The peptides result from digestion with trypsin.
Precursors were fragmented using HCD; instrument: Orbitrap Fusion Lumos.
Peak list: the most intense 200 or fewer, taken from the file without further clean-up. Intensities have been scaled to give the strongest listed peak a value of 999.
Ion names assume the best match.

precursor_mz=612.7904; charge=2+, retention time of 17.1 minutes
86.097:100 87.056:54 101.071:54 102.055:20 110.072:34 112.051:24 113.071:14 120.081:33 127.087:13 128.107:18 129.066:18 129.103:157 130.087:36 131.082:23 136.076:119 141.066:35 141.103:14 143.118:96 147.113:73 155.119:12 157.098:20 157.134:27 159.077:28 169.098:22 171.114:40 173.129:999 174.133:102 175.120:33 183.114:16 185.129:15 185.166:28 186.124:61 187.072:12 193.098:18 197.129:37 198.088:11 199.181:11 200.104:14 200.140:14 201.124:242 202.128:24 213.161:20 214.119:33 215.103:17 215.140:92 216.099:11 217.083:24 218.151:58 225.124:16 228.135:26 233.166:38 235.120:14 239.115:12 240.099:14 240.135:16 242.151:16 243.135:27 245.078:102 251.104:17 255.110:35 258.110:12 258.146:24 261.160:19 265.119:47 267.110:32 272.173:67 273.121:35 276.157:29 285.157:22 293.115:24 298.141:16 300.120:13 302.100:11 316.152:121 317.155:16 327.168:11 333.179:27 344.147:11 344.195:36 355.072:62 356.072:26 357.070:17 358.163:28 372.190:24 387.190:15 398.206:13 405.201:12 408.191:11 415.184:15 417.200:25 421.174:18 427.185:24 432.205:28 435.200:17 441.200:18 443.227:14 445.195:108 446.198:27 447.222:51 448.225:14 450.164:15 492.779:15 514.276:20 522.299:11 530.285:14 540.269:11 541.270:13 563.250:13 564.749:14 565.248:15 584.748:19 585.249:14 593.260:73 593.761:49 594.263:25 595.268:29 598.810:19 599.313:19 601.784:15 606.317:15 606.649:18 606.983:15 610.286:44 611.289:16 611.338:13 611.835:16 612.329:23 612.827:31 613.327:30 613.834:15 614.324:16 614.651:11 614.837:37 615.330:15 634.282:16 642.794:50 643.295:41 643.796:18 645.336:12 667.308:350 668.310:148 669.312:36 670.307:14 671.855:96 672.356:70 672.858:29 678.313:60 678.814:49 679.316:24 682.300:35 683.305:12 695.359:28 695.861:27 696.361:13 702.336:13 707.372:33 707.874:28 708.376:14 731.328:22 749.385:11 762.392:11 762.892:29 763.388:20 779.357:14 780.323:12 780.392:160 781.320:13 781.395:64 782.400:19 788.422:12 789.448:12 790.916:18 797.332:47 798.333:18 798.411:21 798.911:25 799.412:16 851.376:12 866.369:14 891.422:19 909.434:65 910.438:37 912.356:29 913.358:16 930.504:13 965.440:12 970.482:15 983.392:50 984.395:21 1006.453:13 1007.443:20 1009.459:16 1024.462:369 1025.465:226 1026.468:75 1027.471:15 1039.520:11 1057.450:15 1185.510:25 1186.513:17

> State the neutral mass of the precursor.
By the relation M = (m/z − 1.00728) × 2, M is 1223.566 Da.

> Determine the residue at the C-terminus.
The residue is lysine (K).

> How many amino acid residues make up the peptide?
11 residues long.

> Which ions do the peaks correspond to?
y(1)+	147.11
y(2)+	218.15
y(3)+	333.18
y(4)+	447.22
y(5)+	610.29
y(6)+	667.31
y(7)+	780.39
y(8)+	909.43
y(9)+	1024.46
b(2)+	201.12
b(3)+	316.15
b(4)+	445.20
b(9)+	1007.44
y(1)-H2O+	129.10
y(1)-NH3+	130.09
y(2)-H2O+	200.14
y(5)-NH3+	593.26
y(8)-H2O+	891.42
y(9)-H2O+	1006.45
b(2)-H2O+	183.11
b(3)-H2O+	298.14
b(4)-H2O+	427.19
b(5)-H2O+	540.27
a(2)+	173.13
a(4)+	417.20
internal IG-CO	143.12
internal DA-CO	159.08
internal IG	171.11
internal DA	187.07
internal VN[Deamidated]	215.10
internal EI-CO	215.14
internal N[Deamidated]E-CO	217.08
internal EI-H2O	225.12
internal EI	243.14
internal N[Deamidated]E	245.08
internal VN[Deamidated]E	344.15
internal N[Deamidated]EI	358.16
internal N[Deamidated]EIG	415.18
internal GYND	450.16
imm(L/I)	86.10
imm(N)	87.06
imm(E)	102.06
imm(Y)	136.08
a(2)+ 13C	174.13
b(2)+ 13C	202.13
b(3)+ 13C	317.16
b(4)+ 13C	446.20
y(4)+ 13C	448.23
y(5)-NH3+ 13C	594.26
y(5)+ 13C	611.29
y(6)+ 13C	668.31
y(6)+ 13C2	669.31
y(7)+ 13C	781.40
y(7)+ 13C2	782.40
y(8)+ 13C	910.44
y(9)+ 13C	1025.47
y(9)+ 13C2	1026.47
y(9)+ 13C3	1027.47

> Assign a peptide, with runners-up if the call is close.
TVN[Deamidated]EIGYNDAK 99%

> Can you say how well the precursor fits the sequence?
Theoretical m/z 612.7908; mass error -0.6 ppm.

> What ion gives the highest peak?
The signal at m/z 173.129 corresponds to a(2)+, namely the first 2 residues (TV), charge 1+, minus CO.